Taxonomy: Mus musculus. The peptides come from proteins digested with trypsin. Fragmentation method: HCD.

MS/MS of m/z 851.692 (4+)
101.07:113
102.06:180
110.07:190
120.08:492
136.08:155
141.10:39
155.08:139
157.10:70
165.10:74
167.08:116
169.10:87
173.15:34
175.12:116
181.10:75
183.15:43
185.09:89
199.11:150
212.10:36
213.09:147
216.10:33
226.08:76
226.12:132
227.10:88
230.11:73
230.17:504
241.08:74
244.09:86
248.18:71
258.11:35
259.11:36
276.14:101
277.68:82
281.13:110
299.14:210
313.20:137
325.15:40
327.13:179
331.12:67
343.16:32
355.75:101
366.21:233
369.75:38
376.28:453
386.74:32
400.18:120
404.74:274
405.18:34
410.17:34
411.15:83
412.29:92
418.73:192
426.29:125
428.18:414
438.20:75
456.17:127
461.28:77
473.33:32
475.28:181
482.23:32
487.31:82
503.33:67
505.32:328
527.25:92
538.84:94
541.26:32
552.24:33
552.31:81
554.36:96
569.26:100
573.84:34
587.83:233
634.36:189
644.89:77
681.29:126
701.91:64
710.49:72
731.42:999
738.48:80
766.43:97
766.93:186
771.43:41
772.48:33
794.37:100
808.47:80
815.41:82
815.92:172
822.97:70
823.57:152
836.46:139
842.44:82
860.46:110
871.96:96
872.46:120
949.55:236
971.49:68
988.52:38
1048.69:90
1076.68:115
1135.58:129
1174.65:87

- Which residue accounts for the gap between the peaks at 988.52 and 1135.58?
  For a gap of 147.06, the match is phenylalanine (F), with residue mass 147.07.

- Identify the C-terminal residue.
  K (lysine).

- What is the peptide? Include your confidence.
  [+229.1629]-RVS[+79.9663]AILPGAPDNELPSNEVFQEPEEK[+229.1629]
Confidence in the match: confident
Competing matches: none

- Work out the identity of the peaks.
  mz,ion
376.28,y1
505.32,y2
634.36,y3
731.42,y4
366.21,y4 2+
860.46,y5
988.52,y6
1135.58,y7
836.46,b5
418.73,b5 2+
949.55,b6
475.28,b6 2+
552.31,b8 2+
1174.65,b9
587.83,b9 2+
815.41,b13 2+
871.96,b14 2+
487.31,y2-H2O
842.44,y5-H2O
971.49,y6-NH3
554.36,b3-H3PO4
277.68,b3-H3PO4 2+
313.20,b4-H3PO4 2+
738.48,b5-H3PO4
369.75,b5-H3PO4 2+
426.29,b6-H3PO4 2+
503.33,b8-H3PO4 2+
1076.68,b9-H3PO4
538.84,b9-H3PO4 2+
644.89,b11-H3PO4 2+
701.91,b12-H3PO4 2+
766.43,b13-H3PO4 2+
822.97,b14-H3PO4 2+
808.47,a5
141.10,int. AP-CO
155.08,int. PG
157.10,int. PS-CO
167.08,int. PS-H2O
169.10,int. AP
185.09,int. PS
199.11,int. EP-CO
213.09,int. PD
216.10,int. NE-CO
226.08,int. NE-H2O
226.12,int. PGA
227.10,int. EP
230.11,int. QE-CO
244.09,int. NE
258.11,int. QE
276.14,int. FQ
281.13,int. PSN-H2O
299.14,int. PSN
325.15,int. NEV-H2O
327.13,int. PDN
331.12,int. SNE
343.16,int. NEV
405.18,int. FQE
428.18,int. PSNE
438.20,int. PGAPD
456.17,int. PDNE
527.25,int. PSNEV
569.26,int. PDNEL
101.07,imm. Q
102.06,imm. E
120.08,imm. F
230.17,intact tag
872.46,b14 2+ isotope

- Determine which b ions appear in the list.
  b5, b6, b8, b9, b13 and b14.

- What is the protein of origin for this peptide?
  Protein Niban 1 (Niban1, Q3UW53), residues 599 to 624.